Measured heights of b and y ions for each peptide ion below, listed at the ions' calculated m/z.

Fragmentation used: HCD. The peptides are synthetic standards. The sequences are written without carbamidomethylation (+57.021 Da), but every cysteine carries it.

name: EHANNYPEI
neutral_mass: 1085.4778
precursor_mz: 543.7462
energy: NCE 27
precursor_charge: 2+
peaks:
  729.295: 100  # b6
  358.197: 74  # y3
  566.232: 30  # b5
  955.390: 23  # b8
  132.102: 23  # y1
  365.151: 6  # b6++
  267.109: 5  # b2
  413.678: 5  # b7++
  338.146: 5  # b3
  452.189: 4  # b4
  521.261: 3  # y4

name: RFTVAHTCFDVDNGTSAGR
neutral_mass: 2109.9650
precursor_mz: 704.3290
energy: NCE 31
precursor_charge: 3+
peaks:
  618.285: 100  # b10++
  777.349: 66  # y8
  876.417: 49  # y9
  575.330: 48  # b5
  712.389: 47  # b6
  662.322: 46  # y7
  991.444: 44  # y10
  1138.512: 34  # y11
  356.698: 33  # b6++
  1298.543: 31  # y12
  175.119: 26  # y1
  407.222: 26  # b7++
  725.333: 23  # b12++
  487.237: 11  # b8++
  548.279: 11  # y6
  667.819: 8  # b11++
  1399.591: 8  # y13

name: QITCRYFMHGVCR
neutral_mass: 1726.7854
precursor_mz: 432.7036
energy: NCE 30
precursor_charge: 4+
peaks:
  491.239: 100  # y4
  496.222: 73  # y11+++
  314.653: 36  # y5++
  628.298: 33  # y5
  462.539: 26  # y10+++
  175.119: 24  # y1
  335.150: 16  # y2
  434.218: 13  # y3
  409.195: 8  # y9+++
  380.173: 7  # y6++
  759.339: 6  # y6
  533.916: 6  # y12+++
  693.305: 5  # y10++
  743.829: 5  # y11++
  453.707: 4  # y7++
  242.150: 4  # b2
  535.239: 2  # y8++
  357.162: 1  # y8+++

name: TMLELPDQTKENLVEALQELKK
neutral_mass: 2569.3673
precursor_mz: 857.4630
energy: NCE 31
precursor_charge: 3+
peaks:
  992.042: 100  # y17++
  233.095: 61  # b2
  475.222: 34  # b4
  1048.583: 28  # y18++
  958.557: 25  # y8
  346.180: 24  # b3
  1169.647: 21  # y20++
  1057.625: 16  # y9
  1113.105: 15  # y19++
  829.514: 13  # y7
  275.208: 10  # y2
  886.002: 9  # y15++
  758.477: 9  # y6
  388.292: 8  # y3
  1413.795: 8  # y12
  588.306: 8  # b5
  517.334: 8  # y4
  645.393: 7  # y5
  1284.752: 7  # y11
  147.113: 5  # y1
  1541.890: 4  # y13
  943.515: 3  # y16++
  821.972: 3  # y14++
  685.359: 2  # b6
  771.448: 2  # y13++
  1513.757: 2  # b13
  529.316: 2  # y9++
  1642.937: 2  # y14
  1027.527: 2  # b18++
  806.916: 1  # b14++